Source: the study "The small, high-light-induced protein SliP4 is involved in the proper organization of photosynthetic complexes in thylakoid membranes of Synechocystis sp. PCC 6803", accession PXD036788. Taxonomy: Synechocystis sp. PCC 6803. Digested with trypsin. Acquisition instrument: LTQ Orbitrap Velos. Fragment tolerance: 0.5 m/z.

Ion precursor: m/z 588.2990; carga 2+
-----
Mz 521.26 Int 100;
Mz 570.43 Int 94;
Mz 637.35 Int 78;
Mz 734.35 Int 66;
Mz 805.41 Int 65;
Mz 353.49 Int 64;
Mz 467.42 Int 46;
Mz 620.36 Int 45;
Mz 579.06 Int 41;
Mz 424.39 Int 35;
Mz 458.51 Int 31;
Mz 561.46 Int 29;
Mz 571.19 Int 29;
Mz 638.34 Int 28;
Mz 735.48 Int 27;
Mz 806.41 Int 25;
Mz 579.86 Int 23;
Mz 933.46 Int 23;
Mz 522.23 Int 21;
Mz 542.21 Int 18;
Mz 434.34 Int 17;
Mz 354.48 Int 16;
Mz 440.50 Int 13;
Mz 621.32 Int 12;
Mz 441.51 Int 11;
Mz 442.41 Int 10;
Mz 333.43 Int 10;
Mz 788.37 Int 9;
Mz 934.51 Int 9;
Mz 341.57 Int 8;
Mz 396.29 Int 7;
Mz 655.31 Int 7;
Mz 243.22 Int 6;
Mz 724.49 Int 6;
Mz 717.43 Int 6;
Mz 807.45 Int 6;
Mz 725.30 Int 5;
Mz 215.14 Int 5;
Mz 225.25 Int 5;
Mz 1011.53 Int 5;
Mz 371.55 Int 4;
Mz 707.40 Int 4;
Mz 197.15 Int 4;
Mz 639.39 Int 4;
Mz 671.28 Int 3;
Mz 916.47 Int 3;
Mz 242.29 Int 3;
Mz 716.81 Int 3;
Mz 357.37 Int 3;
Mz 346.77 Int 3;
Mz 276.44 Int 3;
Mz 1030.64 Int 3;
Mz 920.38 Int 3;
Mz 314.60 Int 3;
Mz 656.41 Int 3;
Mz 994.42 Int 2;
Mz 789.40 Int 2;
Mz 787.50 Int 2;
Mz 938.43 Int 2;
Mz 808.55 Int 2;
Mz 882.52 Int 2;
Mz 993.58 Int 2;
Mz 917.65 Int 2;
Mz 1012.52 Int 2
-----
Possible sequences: {"ELQANVSTGEK": "99%"}
Formula: C48H82N14O20
Calculated mass: 1174.5830 Da
Precursor error: +0.4 ppm
Matched intensity: 57%
Bonds covered: 6 of 10
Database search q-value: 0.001
Protein match: Sll0606 protein (sll0606, Q55723)
Observed mass: 1174.583 Da
Fragment matches:
  215.14 a2
  225.25 b2-H2O
  243.22 b2
  434.34 y4
  467.42 y9 2+
  521.26 y5
  522.23 y5 13C
  579.06 precursor-H2O 2+
  620.36 y6
  621.32 y6 13C
  637.35 b6-H2O
  655.31 b6
  656.41 b6 13C
  717.43 y7-NH3
  724.49 b7-H2O
  734.35 y7
  735.48 y7 13C
  787.50 y8-H2O
  788.37 y8-NH3
  789.40 y8-NH3 13C
  805.41 y8
  806.41 y8 13C
  882.52 b9-H2O
  916.47 y9-NH3
  917.65 y9-NH3 13C
  933.46 y9
  934.51 y9 13C
  1011.53 b10-H2O